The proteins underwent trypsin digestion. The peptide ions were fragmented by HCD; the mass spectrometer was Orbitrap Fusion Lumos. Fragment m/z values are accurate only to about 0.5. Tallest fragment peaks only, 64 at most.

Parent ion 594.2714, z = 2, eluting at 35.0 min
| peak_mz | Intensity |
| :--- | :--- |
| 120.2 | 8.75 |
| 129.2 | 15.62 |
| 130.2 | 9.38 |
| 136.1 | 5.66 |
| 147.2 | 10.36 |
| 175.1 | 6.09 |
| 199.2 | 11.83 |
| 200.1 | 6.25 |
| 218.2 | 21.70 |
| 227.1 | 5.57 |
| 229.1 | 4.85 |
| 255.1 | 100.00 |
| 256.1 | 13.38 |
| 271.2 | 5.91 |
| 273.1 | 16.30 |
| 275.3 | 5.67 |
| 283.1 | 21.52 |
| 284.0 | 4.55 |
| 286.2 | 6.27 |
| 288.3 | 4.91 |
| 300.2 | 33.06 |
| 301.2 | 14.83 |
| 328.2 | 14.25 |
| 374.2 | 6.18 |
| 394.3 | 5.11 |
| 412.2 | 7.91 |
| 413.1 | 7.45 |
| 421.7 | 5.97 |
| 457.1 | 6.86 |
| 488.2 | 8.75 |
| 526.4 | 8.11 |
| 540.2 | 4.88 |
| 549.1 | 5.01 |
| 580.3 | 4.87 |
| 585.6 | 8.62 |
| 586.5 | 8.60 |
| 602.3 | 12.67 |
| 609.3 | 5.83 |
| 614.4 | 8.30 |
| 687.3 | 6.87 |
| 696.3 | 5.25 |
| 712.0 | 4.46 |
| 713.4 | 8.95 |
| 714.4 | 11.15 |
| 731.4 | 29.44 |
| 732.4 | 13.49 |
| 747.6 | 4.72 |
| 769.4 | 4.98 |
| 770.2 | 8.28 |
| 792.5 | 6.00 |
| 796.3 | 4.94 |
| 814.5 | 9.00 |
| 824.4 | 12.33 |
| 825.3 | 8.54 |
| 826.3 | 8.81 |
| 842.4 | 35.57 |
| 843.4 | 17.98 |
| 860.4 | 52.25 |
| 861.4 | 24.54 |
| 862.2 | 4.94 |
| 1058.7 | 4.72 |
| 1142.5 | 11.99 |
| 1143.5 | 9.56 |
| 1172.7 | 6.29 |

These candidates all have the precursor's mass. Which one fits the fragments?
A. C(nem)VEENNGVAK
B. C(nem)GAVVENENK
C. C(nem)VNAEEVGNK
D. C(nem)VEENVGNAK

A fits best. b and y ions matched in the spectrum: 11 for A, 3 for B, 3 for C and 9 for D.

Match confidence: firm, 99%
Peak identities: y1 at 147.2; y2 at 218.2; y4 at 374.2; y5 at 488.2; y6 at 602.3; y7 at 731.4; y8 at 860.4; b2 at 328.2; b3 at 457.1; y1-H2O at 129.2; y7-H2O at 713.4; y7-NH3 at 714.4; y8-H2O at 842.4; b6-H2O at 796.3; a2 at 300.2; prec-H2O++ at 585.6; y7 M+1 at 732.4; y8 M+1 at 861.4